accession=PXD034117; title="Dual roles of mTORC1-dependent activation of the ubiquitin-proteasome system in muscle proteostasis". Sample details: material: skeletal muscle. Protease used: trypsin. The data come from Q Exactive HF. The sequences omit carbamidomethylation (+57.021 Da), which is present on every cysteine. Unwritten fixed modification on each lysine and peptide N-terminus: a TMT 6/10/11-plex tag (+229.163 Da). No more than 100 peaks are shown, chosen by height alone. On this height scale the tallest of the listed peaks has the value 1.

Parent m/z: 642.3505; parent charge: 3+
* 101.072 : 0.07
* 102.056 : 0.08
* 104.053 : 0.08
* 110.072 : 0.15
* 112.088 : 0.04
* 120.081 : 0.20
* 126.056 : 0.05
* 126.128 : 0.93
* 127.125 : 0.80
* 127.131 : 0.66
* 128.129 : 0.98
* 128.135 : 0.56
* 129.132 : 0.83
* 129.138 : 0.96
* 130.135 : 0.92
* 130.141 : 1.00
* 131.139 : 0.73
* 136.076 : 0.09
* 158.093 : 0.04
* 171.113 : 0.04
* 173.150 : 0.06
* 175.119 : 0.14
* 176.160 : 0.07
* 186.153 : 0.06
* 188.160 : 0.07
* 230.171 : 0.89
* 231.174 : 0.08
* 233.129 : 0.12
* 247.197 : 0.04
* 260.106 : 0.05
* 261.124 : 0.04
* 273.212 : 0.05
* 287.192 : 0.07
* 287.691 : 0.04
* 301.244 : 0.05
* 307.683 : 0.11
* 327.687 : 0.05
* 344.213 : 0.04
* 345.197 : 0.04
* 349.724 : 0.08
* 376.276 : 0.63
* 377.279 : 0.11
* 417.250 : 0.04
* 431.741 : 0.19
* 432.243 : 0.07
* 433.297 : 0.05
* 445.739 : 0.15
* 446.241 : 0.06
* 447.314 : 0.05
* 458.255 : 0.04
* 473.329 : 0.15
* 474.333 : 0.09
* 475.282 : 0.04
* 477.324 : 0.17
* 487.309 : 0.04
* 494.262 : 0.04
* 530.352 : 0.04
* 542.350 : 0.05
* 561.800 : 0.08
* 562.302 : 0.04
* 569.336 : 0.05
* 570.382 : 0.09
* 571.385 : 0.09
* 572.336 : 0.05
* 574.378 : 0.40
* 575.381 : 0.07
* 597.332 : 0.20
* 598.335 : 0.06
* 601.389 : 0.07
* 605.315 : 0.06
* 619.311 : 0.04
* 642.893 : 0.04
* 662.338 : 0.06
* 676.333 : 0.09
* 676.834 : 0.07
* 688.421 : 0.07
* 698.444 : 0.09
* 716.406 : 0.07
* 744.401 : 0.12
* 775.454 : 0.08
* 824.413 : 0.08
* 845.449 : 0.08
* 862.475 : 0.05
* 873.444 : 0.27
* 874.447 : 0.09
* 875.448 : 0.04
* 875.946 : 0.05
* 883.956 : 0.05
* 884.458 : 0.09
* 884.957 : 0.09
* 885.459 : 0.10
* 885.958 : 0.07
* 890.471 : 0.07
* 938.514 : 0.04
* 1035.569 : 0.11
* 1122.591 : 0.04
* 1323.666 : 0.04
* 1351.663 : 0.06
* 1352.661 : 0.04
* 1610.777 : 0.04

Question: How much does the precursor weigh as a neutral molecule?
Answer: 1924.030 Da, obtained as 3 × (m/z − 1.00728).

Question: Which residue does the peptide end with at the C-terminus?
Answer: K (lysine).

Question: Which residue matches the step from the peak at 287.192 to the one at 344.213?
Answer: The gap equals 57.021 and corresponds to glycine (G), which has a residue mass of 57.021.

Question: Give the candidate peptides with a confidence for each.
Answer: GGNRFEPYSNPTK
Confidence: secure
Not ruled out: n/a

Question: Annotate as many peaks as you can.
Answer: 102.056 = E immonium | 112.088 = R-NH3 immonium | 120.081 = F immonium | 126.128 = reporter | 127.125 = reporter | 127.131 = reporter | 128.129 = reporter | 128.135 = reporter | 129.132 = reporter | 129.138 = reporter | 130.135 = reporter | 130.141 = reporter | 131.139 = reporter | 136.076 = Y immonium | 230.171 = intact tag | 231.174 = intact tag isotope | 287.192 = b1 | 307.683 = b4++ | 344.213 = b2 | 376.276 = y1 | 377.279 = y1 isotope | 445.739 = b6++ | 446.241 = b6++ isotope | 458.255 = b3 | 477.324 = y2 | 494.262 = b7++ | 574.378 = y3 | 575.381 = y3 isotope | 597.332 = b4-NH3 | 598.335 = b4-NH3 isotope | 619.311 = b9++ | 676.333 = b10++ | 676.834 = b10++ isotope | 688.421 = y4 | 744.401 = b5-NH3 | 775.454 = y5 | 862.475 = a6 | 873.444 = b6-NH3 | 874.447 = b6-NH3 isotope | 875.448 = b6-NH3 2nd isotope | 890.471 = b6 | 938.514 = y6 | 1035.569 = y7 | 1323.666 = a10 | 1351.663 = b10 | 1352.661 = b10 isotope

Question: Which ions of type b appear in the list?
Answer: b1, b2, b3, b4, b6, b7, b9 and b10.

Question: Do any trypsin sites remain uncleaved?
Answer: 1: after R4.

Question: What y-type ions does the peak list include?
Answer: y1, y2, y3, y4, y5, y6 and y7.